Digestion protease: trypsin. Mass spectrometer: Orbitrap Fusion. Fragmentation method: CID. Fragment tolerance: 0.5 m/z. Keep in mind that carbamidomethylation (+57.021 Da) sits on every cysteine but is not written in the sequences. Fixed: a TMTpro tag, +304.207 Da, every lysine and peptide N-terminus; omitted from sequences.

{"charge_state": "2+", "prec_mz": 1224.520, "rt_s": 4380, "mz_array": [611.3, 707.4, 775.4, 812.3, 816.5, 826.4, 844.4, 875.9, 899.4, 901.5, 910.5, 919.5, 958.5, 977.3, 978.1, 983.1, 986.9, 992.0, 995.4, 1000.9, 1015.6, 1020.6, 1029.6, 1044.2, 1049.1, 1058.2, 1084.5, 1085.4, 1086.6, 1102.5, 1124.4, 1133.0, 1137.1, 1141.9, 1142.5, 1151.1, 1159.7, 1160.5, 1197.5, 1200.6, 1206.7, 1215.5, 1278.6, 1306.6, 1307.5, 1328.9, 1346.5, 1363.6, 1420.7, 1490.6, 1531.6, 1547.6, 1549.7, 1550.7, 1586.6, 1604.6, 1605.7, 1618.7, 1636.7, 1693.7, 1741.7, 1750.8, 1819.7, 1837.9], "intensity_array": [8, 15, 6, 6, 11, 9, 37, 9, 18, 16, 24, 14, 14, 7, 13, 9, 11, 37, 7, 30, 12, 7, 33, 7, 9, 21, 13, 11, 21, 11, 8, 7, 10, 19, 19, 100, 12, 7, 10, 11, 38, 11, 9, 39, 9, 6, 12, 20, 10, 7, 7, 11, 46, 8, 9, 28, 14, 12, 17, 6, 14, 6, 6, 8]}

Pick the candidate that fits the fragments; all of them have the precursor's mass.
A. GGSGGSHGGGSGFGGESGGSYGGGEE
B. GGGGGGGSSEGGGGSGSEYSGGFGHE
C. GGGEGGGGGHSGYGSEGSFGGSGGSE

GGSGGSHGGGSGFGGESGGSYGGGEE, option A. Ion types: b and y; matched: 34 for A, 6 for B and 6 for C.

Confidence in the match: confident, 99%
Annotated peaks: 611.3 y(6); 707.4 b(6); 775.4 b(16)(2+); 812.3 y(9); 816.5 a(7); 826.4 b(7)-H2O; 844.4 b(7); 875.9 b(19)(2+); 899.4 y(10); 901.5 b(8); 919.5 b(20)(2+); 958.5 b(9); 992.0 b(21)-H2O(2+); 1000.9 b(21)(2+); 1015.6 b(10) or y(24)(2+); 1020.6 b(22)-H2O(2+); 1029.6 b(22)(2+); 1044.2 y(25)(2+); 1058.2 b(23)(2+); 1084.5 b(11)-H2O; 1085.4 y(12); 1086.6 b(24)(2+); 1102.5 b(11); 1124.4 y(13)-H2O; 1142.5 y(13); 1151.1 b(25)(2+); 1159.7 b(12); 1160.5 b(12)+i; 1215.5 precursor-H2O(2+); 1278.6 a(13); 1306.6 b(13); 1307.5 b(13)+i; 1346.5 y(15); 1363.6 b(14); 1420.7 b(15); 1490.6 y(17); 1531.6 b(16)-H2O; 1547.6 y(18); 1549.7 b(16); 1550.7 b(16)+i; 1586.6 y(19)-H2O; 1604.6 y(19); 1605.7 y(19)+i; 1618.7 b(17)-H2O; 1636.7 b(17); 1693.7 b(18); 1741.7 y(20); 1750.8 b(19); 1819.7 b(20)-H2O; 1837.9 b(20)